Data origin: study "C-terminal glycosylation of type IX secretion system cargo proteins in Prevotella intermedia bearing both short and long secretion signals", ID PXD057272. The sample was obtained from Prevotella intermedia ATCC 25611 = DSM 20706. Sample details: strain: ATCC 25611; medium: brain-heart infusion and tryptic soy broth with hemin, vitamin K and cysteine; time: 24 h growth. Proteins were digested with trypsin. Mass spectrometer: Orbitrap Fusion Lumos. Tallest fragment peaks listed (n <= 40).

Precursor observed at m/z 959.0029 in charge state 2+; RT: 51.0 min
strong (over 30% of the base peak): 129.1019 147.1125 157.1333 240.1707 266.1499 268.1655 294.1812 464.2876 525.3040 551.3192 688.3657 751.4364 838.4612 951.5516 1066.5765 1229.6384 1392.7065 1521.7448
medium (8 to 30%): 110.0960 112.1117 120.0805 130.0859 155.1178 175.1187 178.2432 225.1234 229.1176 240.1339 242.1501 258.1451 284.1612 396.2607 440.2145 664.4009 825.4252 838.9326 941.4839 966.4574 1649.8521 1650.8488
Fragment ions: y1 at 147.1125 | y2 at 294.1812 | y4 at 464.2876 | y5 at 551.3192 | y6 at 664.4009 | y7 at 751.4364 | y8 at 838.4612 | y9 at 951.5516 | y10 at 1066.5765 | y11 at 1229.6384 | y12 at 1392.7065 | y13 at 1521.7448 | y14 at 1649.8521 | y14++ at 825.4252 | b2 at 268.1655 | b3 at 396.2607 | b4 at 525.3040 | b5 at 688.3657 | b7 at 966.4574 | y1-H2O at 129.1019 | y1-NH3 at 130.0859 | a1 at 112.1117 | a2 at 240.1707 | int. DI at 229.1176 | int. KE-H2O at 240.1339 | int. KE at 258.1451 | F immonium at 120.0805 | y14 13C at 1650.8488
Best candidate: (+26)-LQKEYYDISSISGIFK, probability 0.85; or something unlisted, probability 0.15
Modified residues: an acetaldehyde adduct on the N-terminus | Monoisotopic mass: 1915.9931 Da | Mass error: -1.0 ppm | Matched intensity: 80% | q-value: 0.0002 | Measured neutral mass: 1915.991 Da | Order taken from the database: L1-Q2, G13-I14